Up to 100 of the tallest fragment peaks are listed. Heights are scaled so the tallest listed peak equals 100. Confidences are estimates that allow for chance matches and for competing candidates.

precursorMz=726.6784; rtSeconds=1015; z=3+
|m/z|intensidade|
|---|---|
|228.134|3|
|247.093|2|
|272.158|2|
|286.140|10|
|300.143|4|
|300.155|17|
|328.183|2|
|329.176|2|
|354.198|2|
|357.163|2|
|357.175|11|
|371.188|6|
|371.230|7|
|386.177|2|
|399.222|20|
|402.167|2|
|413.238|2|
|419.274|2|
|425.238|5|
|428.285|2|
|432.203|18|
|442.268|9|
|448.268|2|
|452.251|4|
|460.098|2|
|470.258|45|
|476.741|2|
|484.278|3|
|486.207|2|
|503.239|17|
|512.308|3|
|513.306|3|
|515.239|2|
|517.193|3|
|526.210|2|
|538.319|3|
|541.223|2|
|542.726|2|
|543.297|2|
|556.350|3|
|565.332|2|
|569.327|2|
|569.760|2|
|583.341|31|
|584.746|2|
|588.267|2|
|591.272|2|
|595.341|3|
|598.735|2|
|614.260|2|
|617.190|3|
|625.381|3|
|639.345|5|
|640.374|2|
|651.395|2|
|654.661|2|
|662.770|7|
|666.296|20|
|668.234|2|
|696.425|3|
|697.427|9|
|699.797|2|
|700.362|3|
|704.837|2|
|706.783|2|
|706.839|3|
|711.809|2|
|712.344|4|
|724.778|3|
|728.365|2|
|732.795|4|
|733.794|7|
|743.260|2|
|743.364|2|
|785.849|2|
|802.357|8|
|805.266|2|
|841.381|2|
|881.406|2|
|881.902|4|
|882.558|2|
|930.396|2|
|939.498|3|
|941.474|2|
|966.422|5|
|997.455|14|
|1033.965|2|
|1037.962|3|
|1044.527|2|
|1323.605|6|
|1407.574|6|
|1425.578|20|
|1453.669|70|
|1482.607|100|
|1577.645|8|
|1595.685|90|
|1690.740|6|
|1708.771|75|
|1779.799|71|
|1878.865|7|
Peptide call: LADVAIIGTQDDYHYAPC(cam)R
Conf.: very strong
Modified residues: carbamidomethylation on C18 | Formula: C95H144N26O31S | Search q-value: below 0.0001 | Protein: Oxidoreductase domain protein (Amuc_2166, B2UPU5) | Measured neutral mass: 2177.013 Da
Fragment ions: a3 = 272.158 | int(ADV) = 286.140 | b3 = 300.155 | int(ADVA) = 357.175 | b4 = 399.222 | y3 = 432.203 | b5-H2O = 452.251 | b5 = 470.258 | y4-NH3 = 486.207 | y4 = 503.239 | y8++ = 541.223 | b6-H2O = 565.332 | b6 = 583.341 | y9++ = 598.735 | y10++ = 662.770 | y5 = 666.296 | b7 = 696.425 | y12-H2O++ = 732.795 | y15-H2O++ = 881.406 | y15-NH3++ = 881.902 | y7 = 966.422 | y17++ = 997.455 | y11-H2O = 1407.574 | y11 = 1425.578 | y12 = 1482.607 | y13-H2O = 1577.645 | y13 = 1595.685 | y14-H2O = 1690.740 | y14 = 1708.771 | y15 = 1779.799 | y16 = 1878.865

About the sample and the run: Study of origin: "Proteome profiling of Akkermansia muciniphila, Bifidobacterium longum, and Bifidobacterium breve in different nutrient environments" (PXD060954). The sample was sourced from Akkermansia muciniphila ATCC BAA-835. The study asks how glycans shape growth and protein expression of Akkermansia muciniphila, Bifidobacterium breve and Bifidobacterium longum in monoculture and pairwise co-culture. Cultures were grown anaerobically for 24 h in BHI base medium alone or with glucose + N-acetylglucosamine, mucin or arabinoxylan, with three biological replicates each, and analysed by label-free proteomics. The sample: strain: ATCC BAA-835; treatment: monoculture; medium: BHI base medium; material: cell pellet; time: 24 h. The protease here was trypsin. Instrument of acquisition: timsTOF Pro.